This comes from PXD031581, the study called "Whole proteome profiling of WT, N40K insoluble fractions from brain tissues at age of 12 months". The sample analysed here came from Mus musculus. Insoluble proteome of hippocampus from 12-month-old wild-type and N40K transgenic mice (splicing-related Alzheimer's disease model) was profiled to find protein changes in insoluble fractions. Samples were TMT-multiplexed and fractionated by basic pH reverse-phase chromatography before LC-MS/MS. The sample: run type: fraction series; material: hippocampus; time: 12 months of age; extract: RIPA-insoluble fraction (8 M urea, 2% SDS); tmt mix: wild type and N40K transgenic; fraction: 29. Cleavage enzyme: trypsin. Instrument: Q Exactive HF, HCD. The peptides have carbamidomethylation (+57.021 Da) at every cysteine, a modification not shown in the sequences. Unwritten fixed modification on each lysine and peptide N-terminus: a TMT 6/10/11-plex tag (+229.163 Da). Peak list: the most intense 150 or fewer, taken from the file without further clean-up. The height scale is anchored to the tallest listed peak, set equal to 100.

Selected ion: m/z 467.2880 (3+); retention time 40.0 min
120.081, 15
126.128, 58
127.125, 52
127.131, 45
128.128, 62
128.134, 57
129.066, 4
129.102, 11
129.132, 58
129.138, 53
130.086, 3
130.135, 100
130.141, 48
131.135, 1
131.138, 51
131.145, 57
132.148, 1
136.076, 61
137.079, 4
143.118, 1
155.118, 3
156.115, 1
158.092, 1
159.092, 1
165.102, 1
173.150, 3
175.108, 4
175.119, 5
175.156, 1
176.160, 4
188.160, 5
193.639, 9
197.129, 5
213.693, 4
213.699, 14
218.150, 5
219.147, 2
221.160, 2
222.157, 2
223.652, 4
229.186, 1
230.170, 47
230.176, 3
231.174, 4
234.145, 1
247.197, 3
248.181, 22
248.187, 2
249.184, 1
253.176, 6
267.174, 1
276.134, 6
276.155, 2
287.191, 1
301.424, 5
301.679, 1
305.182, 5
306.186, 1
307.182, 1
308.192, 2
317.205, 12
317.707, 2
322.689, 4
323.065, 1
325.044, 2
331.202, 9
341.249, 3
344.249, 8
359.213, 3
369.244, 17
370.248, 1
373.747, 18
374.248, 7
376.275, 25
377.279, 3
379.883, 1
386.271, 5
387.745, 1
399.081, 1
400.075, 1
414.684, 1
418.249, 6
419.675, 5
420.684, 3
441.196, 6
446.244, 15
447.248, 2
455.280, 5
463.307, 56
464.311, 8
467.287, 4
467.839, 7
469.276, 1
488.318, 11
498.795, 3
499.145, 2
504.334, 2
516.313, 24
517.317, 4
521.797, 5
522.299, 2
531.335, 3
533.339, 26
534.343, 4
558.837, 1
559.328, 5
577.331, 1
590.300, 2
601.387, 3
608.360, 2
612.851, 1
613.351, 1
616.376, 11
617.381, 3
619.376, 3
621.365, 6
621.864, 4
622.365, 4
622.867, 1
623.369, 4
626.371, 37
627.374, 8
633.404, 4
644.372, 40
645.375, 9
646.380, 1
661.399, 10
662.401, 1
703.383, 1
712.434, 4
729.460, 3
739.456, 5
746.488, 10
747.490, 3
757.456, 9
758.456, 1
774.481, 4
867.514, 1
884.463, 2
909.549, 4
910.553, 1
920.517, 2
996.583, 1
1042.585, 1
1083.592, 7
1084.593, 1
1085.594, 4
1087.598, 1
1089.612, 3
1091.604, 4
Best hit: RFQIYSK
Confidence in the match: 0.99
Formula: C60[13C]8H108N14[15N]2O15; Theoretical neutral mass: 1398.8389 Da; Cleavages seen: 6 of 6; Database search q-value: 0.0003; Species: Mus musculus; Observed mass: 1398.842 Da; Residues the ladder does not order: none
Fragment annotation:
imm(F): 120.081
tag reporter: 126.128
tag reporter: 127.125
tag reporter: 127.131
tag reporter: 128.128
tag reporter: 128.134
tag reporter: 129.132
tag reporter: 129.138
tag reporter: 130.135
tag reporter: 130.141
tag reporter: 131.135
tag reporter: 131.138
tag reporter: 131.145
tag reporter 13C: 132.148
imm(Y): 136.076
imm(Y) 13C: 137.079
b1++: 193.639
intact tag: 230.170
intact tag 13C: 231.174
b2++: 267.174
internal FQ: 276.134
b3-NH3++: 322.689
b3++: 331.202
y1: 376.275
y1 13C: 377.279
b1: 386.271
b4++: 387.745
y2: 463.307
y2 13C: 464.311
precursor+++: 467.287
b5++: 469.276
b2-NH3: 516.313
b2-NH3 13C: 517.317
b2: 533.339
b2 13C: 534.343
y3-H2O: 608.360
y3: 626.371
y3 13C: 627.374
a3: 633.404
b3-NH3: 644.372
b3-NH3 13C: 645.375
b3-NH3 13C2: 646.380
b3: 661.399
b3 13C: 662.401
y4: 739.456
a4: 746.488
a4 13C: 747.490
b4-NH3: 757.456
b4-NH3 13C: 758.456
b4: 774.481
y5: 867.514
b5-NH3: 920.517